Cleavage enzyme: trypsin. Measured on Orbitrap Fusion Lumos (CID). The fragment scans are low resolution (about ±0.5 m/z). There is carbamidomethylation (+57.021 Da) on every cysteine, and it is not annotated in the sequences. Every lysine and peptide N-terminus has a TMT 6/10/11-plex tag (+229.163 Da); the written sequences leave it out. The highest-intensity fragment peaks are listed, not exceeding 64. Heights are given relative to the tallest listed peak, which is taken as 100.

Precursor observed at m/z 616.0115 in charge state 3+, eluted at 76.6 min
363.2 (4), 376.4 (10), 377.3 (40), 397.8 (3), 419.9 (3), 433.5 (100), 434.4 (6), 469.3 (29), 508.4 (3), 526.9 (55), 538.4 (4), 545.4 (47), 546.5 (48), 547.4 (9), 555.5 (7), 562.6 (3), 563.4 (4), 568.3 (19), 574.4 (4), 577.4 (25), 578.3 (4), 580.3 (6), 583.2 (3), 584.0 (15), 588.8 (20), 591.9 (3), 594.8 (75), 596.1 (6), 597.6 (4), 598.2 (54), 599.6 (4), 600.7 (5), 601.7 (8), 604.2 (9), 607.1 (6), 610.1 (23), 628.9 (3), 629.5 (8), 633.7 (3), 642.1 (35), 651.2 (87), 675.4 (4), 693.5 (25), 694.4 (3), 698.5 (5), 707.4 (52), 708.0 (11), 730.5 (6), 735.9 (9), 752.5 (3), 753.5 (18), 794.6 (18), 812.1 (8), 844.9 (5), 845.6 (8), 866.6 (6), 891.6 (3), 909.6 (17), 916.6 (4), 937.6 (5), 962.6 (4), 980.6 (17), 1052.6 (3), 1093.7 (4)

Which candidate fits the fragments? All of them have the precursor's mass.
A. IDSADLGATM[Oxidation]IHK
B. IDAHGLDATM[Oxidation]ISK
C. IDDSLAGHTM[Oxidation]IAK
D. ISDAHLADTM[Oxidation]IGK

D

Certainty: 99%
Peak annotations: y1 at 376.4; b5(2+) at 377.3; y5(2+) at 397.8; y2 at 433.5; y2 13C at 434.4; b7(2+) at 469.3; b8(2+) at 526.9; b3 at 545.4; y3 at 546.5; b9-H2O(2+) at 568.3; b9(2+) at 577.4; precursor-H2O(3+) at 610.1; b10-H2O(2+) at 642.1; b10(2+) at 651.2; y4-H2O at 675.4; y4 at 693.5; y4 13C at 694.4; b11(2+) at 707.4; b12(2+) at 735.9; y12(2+) at 752.5; b5 at 753.5; y5 at 794.6; b6 at 866.6; y6-H2O at 891.6; y6 at 909.6; b7 at 937.6; y7-H2O at 962.6; y7 at 980.6; b8 at 1052.6; y8 at 1093.7